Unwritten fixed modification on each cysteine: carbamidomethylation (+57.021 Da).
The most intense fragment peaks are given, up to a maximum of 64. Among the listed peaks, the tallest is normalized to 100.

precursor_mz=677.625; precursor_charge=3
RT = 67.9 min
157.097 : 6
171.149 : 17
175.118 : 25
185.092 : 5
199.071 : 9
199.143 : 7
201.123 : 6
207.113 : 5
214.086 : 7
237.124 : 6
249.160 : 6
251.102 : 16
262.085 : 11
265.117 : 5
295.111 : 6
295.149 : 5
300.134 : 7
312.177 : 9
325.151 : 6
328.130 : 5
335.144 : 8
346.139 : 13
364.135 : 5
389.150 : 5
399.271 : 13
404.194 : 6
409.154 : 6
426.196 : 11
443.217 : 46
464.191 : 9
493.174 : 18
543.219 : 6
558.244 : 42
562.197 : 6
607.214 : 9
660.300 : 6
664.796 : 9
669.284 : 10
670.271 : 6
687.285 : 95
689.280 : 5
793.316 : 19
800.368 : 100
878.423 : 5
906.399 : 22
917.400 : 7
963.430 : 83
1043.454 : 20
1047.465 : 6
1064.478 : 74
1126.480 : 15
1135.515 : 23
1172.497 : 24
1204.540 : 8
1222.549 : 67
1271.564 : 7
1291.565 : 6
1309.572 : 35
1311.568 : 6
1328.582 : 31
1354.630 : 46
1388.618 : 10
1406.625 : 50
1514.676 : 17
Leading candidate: ESFM[Oxidation]NPSSATYLEDMHR - almost certain
Molecular formula: C85H127N23O31S2 | Theoretical neutral mass: 2029.8510 Da | Matched intensity: 66% | Bond coverage: 12 of 16 | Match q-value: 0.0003 | Peptide ends: one end was not made by the enzyme
Peak labels: 175.118: y1 +R | 312.177: y2 +H | 443.217: y3 +M | 558.244: y4 +D | 687.285: y5 +E | 800.368: y6 +L | 963.430: y7 +Y | 1064.478: y8 +T | 1135.515: y9 +A | 1222.549: y10 +S | 1309.572: y11 +S | 1406.625: y12 +P | 295.149: y2-NH3 | 335.144: y5-H2O^2 | 1204.540: y10-H2O | 1291.565: y11-H2O | 1388.618: y12-H2O | 199.071: b2-H2O | 346.139: b3-H2O | 493.174: b4-H2O | 607.214: b5-H2O | 157.097: internal PS-CO | 185.092: internal PS | 237.124: internal TY-CO | 262.085: internal M[Oxidation]N | 265.117: internal TY | 295.111: internal FM[Oxidation] | 409.154: internal FM[Oxidation]N

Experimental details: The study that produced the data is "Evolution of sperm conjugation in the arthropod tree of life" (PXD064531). Sample conditions: organism: Cuerna striata; material: spermatostyles (pooled from several males); extract: SDS-PAGE gel slice, in-gel tryptic digest; fraction: gel slice 2. Digestion: trypsin. Spectra were acquired on Orbitrap Fusion Lumos.